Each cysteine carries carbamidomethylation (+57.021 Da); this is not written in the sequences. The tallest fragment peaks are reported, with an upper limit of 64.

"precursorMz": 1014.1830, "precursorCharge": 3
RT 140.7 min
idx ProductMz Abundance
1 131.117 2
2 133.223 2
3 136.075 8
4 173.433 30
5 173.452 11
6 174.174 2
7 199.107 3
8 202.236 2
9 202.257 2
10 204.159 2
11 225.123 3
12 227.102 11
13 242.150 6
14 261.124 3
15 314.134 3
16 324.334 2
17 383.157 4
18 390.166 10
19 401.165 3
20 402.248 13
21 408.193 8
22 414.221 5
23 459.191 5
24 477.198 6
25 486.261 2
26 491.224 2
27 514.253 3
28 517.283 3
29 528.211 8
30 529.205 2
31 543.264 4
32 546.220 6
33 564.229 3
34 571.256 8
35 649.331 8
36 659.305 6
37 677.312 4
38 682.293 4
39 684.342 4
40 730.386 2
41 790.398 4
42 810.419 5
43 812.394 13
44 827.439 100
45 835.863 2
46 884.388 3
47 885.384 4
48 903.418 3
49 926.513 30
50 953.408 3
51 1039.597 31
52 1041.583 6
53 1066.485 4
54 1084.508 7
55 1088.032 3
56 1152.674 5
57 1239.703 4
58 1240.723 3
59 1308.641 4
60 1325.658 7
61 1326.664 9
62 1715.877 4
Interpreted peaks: {"402.248": "y3", "517.283": "y4", "730.386": "y6", "827.439": "y7", "414.221": "y7++", "926.513": "y8", "1039.597": "y9", "1152.674": "y10", "1239.703": "y11", "1715.877": "y15", "242.150": "b2", "649.331": "b5", "812.394": "b6", "1325.658": "b11", "810.419": "y7-NH3", "225.123": "b2-NH3", "199.107": "internal PT", "227.102": "internal PE", "261.124": "internal PY", "314.134": "internal PTD", "390.166": "internal PEY", "401.165": "internal PTDS", "408.193": "internal PYF", "477.198": "internal YPTD", "514.253": "internal PTDSI", "564.229": "internal PEYSS", "571.256": "internal PYFY", "677.312": "internal PEYSSI", "136.075": "imm(Y)", "1326.664": "b11 iso1"}
Ranked matches: {"IQPYFYPTDSIPEYSSILVPNVDNIR": "90%"}
Modified residues: none; Intensity explained: 68%; Protein: Dynein axonemal heavy chain 8 (Dnah8, Q91XQ0); Location: 2653-2678; Organism: Mus musculus

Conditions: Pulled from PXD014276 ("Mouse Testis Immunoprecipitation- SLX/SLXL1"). This one is from Mus musculus. Conditions of this sample: material: testis lysate; treatment: SLX/SLXL1 antibody immunoprecipitation. The digesting enzyme was trypsin. These are HCD spectra.